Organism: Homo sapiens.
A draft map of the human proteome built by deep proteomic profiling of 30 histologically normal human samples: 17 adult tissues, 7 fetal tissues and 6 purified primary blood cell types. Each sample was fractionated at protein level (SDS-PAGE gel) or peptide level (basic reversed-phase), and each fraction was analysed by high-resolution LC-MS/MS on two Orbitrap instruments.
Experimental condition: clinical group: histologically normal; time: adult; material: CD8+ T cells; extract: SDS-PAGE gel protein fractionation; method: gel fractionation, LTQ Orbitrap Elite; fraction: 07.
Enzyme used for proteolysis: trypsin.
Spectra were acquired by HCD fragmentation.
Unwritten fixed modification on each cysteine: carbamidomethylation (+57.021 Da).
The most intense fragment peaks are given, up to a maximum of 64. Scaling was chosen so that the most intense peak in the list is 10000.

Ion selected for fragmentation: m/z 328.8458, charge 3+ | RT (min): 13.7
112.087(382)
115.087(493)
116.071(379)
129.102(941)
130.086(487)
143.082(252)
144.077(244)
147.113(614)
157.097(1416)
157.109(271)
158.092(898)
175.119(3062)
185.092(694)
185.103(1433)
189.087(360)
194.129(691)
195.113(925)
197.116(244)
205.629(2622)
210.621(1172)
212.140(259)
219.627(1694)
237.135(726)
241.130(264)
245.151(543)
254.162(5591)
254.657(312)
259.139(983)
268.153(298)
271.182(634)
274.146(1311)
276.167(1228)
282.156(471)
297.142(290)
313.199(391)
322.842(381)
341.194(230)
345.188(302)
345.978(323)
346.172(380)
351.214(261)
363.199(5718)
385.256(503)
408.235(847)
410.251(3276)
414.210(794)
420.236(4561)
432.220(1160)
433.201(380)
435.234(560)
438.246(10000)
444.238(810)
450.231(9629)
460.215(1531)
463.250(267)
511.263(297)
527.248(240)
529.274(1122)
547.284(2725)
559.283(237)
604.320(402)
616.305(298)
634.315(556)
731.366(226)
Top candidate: PRPSPSSTR
Certainty: 99%
Mods: none
Molecular formula: C40H69N15O14
Calculated monoisotopic mass: 983.5148 Da
Error: +0.7 ppm
Cleavages seen: 8 of 8
Neutral mass: 983.516 Da
Residues whose order the peaks leave open: none
Assigned peaks: 175.119: y1 +R, 276.167: y2 +T, 363.199: y3 +S, 450.231: y4 +S, 547.284: y5 +P, 274.146: y5^2, 634.315: y6 +S, 731.366: y7 +P, 444.238: y8^2 +R, 254.162: b2 +PR, 351.214: b3 +P, 438.246: b4 +S, 219.627: b4^2, 268.153: b5^2 +P, 157.109: y1-H2O, 158.092: y1-NH3, 259.139: y2-NH3, 345.188: y3-H2O, 346.172: y3-NH3, 432.220: y4-H2O, 433.201: y4-NH3, 529.274: y5-H2O, 616.305: y6-H2O, 435.234: y8-H2O^2, 237.135: b2-NH3, 420.236: b4-H2O, 210.621: b4-H2O^2, 604.320: b6-H2O, 410.251: a4, 322.842: p-H2O^3, 157.097: int(PS-CO), 185.092: int(PS), 189.087: int(ST), 341.194: int(RPS), 112.087: imm(R-NH3)